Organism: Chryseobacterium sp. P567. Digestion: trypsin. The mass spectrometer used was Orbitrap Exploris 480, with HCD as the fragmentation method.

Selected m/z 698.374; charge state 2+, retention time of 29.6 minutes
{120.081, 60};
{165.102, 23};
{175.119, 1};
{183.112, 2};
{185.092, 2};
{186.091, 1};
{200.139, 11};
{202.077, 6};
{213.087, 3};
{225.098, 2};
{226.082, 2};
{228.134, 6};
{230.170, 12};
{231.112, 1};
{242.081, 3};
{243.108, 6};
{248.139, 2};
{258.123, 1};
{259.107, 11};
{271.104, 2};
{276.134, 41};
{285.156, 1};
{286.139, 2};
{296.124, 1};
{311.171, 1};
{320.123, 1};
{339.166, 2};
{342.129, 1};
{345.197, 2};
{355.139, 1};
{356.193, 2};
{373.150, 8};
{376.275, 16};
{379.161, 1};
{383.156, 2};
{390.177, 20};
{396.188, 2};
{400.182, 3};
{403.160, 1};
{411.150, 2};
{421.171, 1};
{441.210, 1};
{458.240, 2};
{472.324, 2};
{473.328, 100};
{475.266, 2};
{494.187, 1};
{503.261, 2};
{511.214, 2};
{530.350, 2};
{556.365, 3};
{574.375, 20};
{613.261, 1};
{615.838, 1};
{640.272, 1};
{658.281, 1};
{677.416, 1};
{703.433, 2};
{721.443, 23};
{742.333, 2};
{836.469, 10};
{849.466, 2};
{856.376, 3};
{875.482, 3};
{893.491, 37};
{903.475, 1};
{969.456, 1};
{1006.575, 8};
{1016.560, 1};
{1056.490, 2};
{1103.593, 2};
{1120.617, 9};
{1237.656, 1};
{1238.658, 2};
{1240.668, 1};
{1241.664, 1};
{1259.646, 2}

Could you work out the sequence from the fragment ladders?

The neutral mass of the precursor (m/z 698.374, 2+) is 1394.733 Da.

Take water plus a proton (19.018) as the start and read the y series from the C-terminus:
y1 376.275: +357.257 = K(+229.16)
y2 473.328: +97.053 = P
y3 574.375: +101.047 = T
y4 721.443: +147.068 = F
y5 836.469: +115.026 = D
y6 893.491: +57.022 = G
y7 1006.575: +113.084 = L/I
y8 1120.617: +114.042 = N
MH+ exceeds the last y ion by 275.12, corresponding to a mass that would fit F + Q

For the b series, read from the N-terminus and start from a proton (1.007):
b2 276.134: +275.127 = a mass that would fit F + Q
b3 390.177: +114.043 = N
b4 503.261: +113.084 = L/I

The steps fix (275.127 Da)NLGDFTPK(tmt), where a mass stands for residues that they leave open. I and L are not distinguished.

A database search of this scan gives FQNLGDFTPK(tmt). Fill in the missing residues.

FQ accounts for the 275.127 gap (calc. 275.127).
Calculated mass 1394.740 Da; observed 1394.733 Da.

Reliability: 99%
Fragment assignments: 120.081: immonium F; 200.139: int(NL-CO); 228.134: int(NL); 230.170: cleaved tag; 243.108: int(QN); 248.139: a2; 258.123: b2-H2O; 259.107: b2-NH3; 276.134: b2; 285.156: int(NLG); 286.139: int(LGD); 320.123: int(GDF); 356.193: int(QNL); 373.150: b3-NH3; 376.275: y1; 390.177: b3; 400.182: int(NLGD); 421.171: int(GDFT); 473.328: y2; 475.266: a4; 503.261: b4; 556.365: y3-H2O; 574.375: y3; 615.838: y9-H2O 2+; 658.281: b6-NH3; 703.433: y4-H2O; 721.443: y4; 836.469: y5; 875.482: y6-H2O; 893.491: y6; 1006.575: y7; 1103.593: y8-NH3; 1120.617: y8